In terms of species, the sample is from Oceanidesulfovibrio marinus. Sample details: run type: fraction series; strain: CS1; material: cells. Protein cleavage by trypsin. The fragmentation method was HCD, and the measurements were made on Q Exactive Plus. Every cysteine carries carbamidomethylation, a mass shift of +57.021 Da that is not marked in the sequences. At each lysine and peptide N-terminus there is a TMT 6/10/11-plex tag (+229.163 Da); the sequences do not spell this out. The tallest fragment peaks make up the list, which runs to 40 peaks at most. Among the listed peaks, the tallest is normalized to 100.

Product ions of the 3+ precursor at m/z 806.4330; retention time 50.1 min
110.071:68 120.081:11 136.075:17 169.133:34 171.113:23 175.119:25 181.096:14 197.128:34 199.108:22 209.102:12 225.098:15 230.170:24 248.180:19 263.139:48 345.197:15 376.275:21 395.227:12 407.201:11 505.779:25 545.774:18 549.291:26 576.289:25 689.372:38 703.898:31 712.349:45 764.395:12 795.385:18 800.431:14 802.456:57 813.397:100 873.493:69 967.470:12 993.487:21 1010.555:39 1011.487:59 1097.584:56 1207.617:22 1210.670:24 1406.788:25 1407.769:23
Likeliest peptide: DFGYTPTPVISHAILTWNR
Conf.: confident
Calculated mass: 2416.2742 Da
Share of listed intensity explained: 81%
Neutral mass: 2416.277 Da
Residues whose order the peaks leave open: F2-G3, P6-T7, P8-V9, T16-N18
Fragment annotation:
| m/z | ion |
|---|---|
| 813.40 | b5 |
| 873.49 | y7 |
| 110.07 | imm H |
| 802.46 | y6 |
| 1097.58 | y9 |
| 712.35 | b4 |
| 1010.56 | y8 |
| 689.37 | y5 |
| 169.13 | internal PV-CO |
| 197.13 | internal PV |
| 703.90 | y12++ |
| 549.29 | b3 |
| 505.78 | y8++ |
| 175.12 | y1 |
| 1406.79 | y12 |
| 576.29 | y4 |
| 1210.67 | y10 |
| 230.17 | tag ion |
| 171.11 | internal TP-CO |
| 1207.62 | b9 |
| 199.11 | internal TP |
| 993.49 | b7-H2O |
| 795.39 | b5-H2O |
| 136.08 | imm Y |
| 225.10 | internal SH |
| 345.20 | b1 |
| 181.10 | internal TP-H2O |
| 800.43 | prec-H2O+++ |
| 209.10 | internal HA |
| 395.23 | internal PTPV |
| 120.08 | imm F |